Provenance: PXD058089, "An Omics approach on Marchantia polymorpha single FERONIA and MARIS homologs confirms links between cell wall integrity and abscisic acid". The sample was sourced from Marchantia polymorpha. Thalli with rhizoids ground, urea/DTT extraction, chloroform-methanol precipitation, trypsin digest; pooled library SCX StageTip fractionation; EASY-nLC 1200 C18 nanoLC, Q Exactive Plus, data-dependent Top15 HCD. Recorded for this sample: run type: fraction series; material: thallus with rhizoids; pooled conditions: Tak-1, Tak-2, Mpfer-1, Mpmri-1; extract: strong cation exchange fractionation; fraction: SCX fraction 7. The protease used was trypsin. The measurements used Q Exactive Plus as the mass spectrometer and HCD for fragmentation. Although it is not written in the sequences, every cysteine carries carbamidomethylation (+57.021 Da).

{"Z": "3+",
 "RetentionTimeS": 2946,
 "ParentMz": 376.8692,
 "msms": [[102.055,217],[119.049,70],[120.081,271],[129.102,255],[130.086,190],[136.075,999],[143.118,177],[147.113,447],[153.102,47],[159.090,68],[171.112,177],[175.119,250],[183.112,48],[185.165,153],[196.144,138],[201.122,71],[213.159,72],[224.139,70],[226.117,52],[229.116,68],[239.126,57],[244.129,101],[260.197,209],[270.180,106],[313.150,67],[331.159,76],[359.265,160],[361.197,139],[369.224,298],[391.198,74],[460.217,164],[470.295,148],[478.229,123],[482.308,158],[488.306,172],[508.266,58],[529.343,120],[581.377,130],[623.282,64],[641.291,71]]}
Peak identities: 102.055 is immonium E, 120.081 is immonium F, 129.102 is y1-H2O, 130.086 is y1-NH3, 136.075 is immonium Y, 147.113 is y1, 185.165 is internal VI-CO, 201.122 is internal EV-CO, 213.159 is internal VI, 226.117 is b2-H2O, 229.116 is internal EV, 244.129 is b2, 260.197 is y2, 359.265 is y3, 391.198 is b3, 460.217 is b4-H2O, 470.295 is y4-H2O, 478.229 is b4, 488.306 is y4, 623.282 is b5-H2O, 641.291 is b5
Assignment: KDFSYEVIK
Match probability: 99%
Formula: C53H81N11O16
Error: -0.4 ppm
Order not shown by the fragments: K1-D2